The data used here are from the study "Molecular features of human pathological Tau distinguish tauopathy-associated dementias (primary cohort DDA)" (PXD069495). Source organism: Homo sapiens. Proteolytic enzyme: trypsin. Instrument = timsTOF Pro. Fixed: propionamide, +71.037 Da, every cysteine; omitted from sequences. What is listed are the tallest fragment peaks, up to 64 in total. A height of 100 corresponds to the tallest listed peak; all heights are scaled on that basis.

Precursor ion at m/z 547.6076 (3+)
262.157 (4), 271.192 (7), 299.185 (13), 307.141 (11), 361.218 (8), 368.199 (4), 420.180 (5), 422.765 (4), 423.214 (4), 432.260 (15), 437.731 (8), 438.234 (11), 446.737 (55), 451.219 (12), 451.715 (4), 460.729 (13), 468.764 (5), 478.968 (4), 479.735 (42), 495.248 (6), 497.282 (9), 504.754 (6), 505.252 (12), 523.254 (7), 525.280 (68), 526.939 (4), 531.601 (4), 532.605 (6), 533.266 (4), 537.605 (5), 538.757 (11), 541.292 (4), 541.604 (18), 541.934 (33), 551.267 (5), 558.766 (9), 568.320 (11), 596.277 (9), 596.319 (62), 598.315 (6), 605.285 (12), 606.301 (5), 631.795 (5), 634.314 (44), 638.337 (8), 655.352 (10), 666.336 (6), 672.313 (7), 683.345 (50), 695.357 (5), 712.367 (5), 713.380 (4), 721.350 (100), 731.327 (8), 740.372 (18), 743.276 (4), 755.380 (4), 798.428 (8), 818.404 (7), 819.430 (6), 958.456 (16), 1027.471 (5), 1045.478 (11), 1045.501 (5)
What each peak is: 361.218 is y3 | 432.260 is y4 | 634.314 is y6 | 721.350 is y7 | 818.404 is y8 | 451.219 is y9 2+ | 958.456 is y10 | 479.735 is y10 2+ | 1045.501 is y11 | 523.254 is y11 2+ | 558.766 is y12 2+ | 299.185 is b3 | 525.280 is b5 | 596.319 is b6 | 683.345 is b7 | 740.372 is b8 | 460.729 is b10 2+ | 605.285 is b13 2+ | 1027.471 is y11-H2O | 495.248 is b11-H2O 2+ | 538.757 is b12-H2O 2+ | 596.277 is b13-H2O 2+ | 631.795 is b14-H2O 2+ | 271.192 is a3 | 497.282 is a5 | 568.320 is a6 | 655.352 is a7 | 541.604 is parent-H2O 3+ | 541.934 is parent-NH3 3+
Best hit: RAAPEASGT[-18.0106]PSSDAVSR 90%
Modified residues: dehydration on T9
Elemental formula: C66H109N23O26
Theoretical neutral mass: 1639.7914 Da
Share of listed intensity explained: 71%
Backbone bonds with an ion: 10 of 16
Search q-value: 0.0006
From protein: Coronin-1A (CORO1A, P31146)
Species: Homo sapiens
Measured neutral mass: 1639.801 Da